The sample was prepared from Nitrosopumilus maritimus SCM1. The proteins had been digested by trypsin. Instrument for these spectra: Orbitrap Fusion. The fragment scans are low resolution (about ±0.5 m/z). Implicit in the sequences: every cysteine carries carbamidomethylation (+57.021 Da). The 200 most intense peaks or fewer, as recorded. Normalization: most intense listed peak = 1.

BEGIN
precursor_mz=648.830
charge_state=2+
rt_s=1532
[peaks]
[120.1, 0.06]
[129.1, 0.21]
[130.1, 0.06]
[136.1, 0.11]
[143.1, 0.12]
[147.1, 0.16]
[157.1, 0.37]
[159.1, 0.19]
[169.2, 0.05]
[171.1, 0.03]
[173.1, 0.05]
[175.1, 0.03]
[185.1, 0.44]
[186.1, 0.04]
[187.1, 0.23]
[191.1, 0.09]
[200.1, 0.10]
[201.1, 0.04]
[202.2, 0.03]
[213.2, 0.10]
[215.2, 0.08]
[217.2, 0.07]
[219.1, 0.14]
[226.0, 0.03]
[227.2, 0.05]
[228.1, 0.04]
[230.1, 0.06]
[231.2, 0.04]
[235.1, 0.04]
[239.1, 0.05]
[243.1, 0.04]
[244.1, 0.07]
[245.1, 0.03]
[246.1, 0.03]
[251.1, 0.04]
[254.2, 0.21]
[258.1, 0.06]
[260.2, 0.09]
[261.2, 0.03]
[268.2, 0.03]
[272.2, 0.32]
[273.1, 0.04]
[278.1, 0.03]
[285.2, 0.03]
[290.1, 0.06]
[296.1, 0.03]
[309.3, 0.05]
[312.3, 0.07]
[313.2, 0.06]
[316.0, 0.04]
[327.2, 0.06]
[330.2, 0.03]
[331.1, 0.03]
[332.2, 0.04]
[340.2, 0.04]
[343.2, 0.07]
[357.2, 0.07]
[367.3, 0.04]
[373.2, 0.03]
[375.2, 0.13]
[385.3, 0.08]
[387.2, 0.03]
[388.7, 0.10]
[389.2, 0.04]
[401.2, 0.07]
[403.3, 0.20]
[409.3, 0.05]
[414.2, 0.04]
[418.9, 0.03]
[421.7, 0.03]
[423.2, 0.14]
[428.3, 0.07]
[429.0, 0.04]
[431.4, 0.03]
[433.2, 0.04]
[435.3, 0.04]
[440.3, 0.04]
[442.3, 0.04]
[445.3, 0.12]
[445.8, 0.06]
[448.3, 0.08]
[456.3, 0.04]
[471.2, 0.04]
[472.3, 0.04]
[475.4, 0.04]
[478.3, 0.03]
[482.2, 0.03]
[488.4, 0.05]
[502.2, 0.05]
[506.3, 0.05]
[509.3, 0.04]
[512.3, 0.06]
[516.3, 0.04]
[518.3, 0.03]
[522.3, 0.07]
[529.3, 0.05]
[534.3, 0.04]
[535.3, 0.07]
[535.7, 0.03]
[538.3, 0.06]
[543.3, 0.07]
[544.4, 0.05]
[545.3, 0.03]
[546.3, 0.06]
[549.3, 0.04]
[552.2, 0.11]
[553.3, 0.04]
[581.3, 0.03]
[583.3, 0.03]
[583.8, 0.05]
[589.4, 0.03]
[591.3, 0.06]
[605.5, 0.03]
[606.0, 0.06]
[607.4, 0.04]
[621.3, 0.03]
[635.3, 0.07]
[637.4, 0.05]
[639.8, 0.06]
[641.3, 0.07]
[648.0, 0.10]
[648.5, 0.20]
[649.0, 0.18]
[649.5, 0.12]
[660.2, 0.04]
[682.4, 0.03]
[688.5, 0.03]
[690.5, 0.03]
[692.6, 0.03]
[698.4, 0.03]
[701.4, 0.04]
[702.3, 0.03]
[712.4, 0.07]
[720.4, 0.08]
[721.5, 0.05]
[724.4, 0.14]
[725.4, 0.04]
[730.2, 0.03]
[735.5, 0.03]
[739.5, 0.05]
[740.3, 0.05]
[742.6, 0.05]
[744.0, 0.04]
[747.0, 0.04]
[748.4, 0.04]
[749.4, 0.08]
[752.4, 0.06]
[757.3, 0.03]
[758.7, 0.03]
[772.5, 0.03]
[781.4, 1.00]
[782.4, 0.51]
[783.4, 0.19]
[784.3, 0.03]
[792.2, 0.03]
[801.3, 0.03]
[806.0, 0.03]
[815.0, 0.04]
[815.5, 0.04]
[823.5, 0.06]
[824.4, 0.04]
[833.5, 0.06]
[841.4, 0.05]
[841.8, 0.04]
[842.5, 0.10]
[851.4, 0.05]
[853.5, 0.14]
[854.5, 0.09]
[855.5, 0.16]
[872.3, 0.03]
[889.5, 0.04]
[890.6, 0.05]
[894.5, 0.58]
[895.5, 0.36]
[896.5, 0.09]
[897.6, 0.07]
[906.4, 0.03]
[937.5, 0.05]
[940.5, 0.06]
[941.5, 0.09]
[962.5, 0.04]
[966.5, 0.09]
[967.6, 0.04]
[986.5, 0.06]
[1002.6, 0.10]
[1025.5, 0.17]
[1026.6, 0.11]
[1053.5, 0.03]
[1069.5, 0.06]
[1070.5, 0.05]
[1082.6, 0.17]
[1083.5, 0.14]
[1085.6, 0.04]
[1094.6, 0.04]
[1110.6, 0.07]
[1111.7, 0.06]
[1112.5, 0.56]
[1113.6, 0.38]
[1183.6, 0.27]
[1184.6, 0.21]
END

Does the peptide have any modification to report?
No, none.

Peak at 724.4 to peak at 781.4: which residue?
Between the peaks lies a gap of 57.0, matching glycine (G), for which the residue mass is 57.0.

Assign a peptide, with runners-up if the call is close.
IASMIGGDEYLK
Estimated confidence: 0.99
Other contenders: n/a

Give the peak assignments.
147.1 → y1 +K
260.2 → y2 +L
423.2 → y3 +Y
552.2 → y4 +E
724.4 → y6 +GD
781.4 → y7 +G
894.5 → y8 +I
1025.5 → y9 +M
1112.5 → y10 +S
1183.6 → y11 +A
185.1 → b2 +IA
272.2 → b3 +S
403.3 → b4 +M
516.3 → b5 +I
129.1 → y1-18
534.3 → y4-18
1094.6 → y10-18
254.2 → b3-18
385.3 → b4-18
157.1 → a2
375.2 → a4
488.4 → a5
136.1 → Y immonium
553.3 → y4+i
725.4 → y6+i
782.4 → y7+i
895.5 → y8+i
1026.6 → y9+i
1113.6 → y10+i
1184.6 → y11+i

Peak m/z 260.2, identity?
The peak at m/z 260.2 belongs to y2, i.e. the last 2 residues (LK), charge 1+.

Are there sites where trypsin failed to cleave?
Missed cleavages: none.